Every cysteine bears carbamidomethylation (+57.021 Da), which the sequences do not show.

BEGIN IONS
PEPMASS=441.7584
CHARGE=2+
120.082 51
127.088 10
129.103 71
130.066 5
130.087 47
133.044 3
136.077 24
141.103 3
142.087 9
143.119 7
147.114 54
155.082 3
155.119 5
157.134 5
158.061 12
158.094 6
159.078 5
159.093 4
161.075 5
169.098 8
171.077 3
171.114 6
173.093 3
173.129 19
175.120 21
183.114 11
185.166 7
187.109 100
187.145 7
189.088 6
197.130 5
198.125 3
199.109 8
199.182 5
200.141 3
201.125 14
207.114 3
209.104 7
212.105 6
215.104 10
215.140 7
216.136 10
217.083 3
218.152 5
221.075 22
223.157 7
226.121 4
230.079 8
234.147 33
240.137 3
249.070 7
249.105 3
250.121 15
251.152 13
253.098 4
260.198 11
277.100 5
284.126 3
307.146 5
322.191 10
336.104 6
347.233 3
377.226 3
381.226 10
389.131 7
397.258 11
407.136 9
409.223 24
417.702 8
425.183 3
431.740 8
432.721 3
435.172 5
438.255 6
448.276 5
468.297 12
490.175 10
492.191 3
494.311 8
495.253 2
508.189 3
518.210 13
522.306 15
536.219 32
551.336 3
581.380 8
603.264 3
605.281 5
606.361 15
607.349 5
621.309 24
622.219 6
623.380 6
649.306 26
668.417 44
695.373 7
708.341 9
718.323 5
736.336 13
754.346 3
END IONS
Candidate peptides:
1) DVSLAHIK	confident, 99%
Modified residues: none | Chemical formula: C39H67N11O12 | Error: +5.9 ppm | Share of listed intensity explained: 35% | Neutral mass: 881.502 Da | Order not shown by the fragments: D1-V2
Assignments: 129.10 [y1-18]; 130.09 [y1-17]; 147.11 [y1]; 187.11 [a2]; 215.10 [b2]; 260.20 [y2]; 284.13 [b3-18]; 322.19 [int LAH]; 397.26 [y3]; 409.22 [int SLAH]; 468.30 [y4]; 581.38 [y5]; 668.42 [y6]

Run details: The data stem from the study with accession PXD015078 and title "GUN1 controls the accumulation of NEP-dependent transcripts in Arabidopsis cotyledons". Origin (species): Arabidopsis thaliana. Proteolytic enzyme: trypsin. Measured on Q Exactive.